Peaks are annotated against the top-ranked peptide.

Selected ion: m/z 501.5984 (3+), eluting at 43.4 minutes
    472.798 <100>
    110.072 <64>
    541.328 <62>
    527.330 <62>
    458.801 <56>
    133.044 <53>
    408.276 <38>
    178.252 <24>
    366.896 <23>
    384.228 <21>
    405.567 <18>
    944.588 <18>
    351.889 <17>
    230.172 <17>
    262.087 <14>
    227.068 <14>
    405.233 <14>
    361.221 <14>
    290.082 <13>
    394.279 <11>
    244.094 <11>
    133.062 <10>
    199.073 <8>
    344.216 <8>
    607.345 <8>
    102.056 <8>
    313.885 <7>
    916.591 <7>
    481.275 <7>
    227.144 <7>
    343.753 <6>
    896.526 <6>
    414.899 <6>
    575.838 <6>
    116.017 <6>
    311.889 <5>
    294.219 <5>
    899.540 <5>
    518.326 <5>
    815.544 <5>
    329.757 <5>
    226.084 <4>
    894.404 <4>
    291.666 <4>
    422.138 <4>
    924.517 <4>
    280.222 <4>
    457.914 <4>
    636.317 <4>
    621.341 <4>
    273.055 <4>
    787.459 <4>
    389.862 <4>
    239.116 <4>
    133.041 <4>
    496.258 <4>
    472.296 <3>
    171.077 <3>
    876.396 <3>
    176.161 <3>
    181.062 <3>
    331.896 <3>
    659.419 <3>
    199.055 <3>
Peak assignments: 133.062: y1 +N; 422.138: y3 +C[Carbamidomethyl]E; 294.219: b1^2 +[TMT6plex]-K[TMT6plex]; 343.753: b2^2 +V; 815.544: b3 +E; 408.276: b3^2; 944.588: b4 +E; 472.798: b4^2; 541.328: b5^2 +H; 621.341: b6^2 +C[Carbamidomethyl]; 244.094: y2-18; 916.591: a4; 102.056: imm E; 110.072: imm H; 133.044: imm C(cam); 230.172: intact tag
Hits:
* [TMT6plex]-K[TMT6plex]VEEHC[Carbamidomethyl]EN	high, 99%
Share of listed intensity explained: 47% | Bonds covered: 7 of 7 | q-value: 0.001 | Observed mass: 1501.773 Da | Residues the ladder does not order: none

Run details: Species: Desulfitobacterium hafniense DCB-2. Conditions of this sample: strain: DCB-2; material: cells; extract: OFF-Gel peptide fraction; fraction: 03. Cleavage enzyme: trypsin. Instrument: Orbitrap Fusion Lumos, HCD.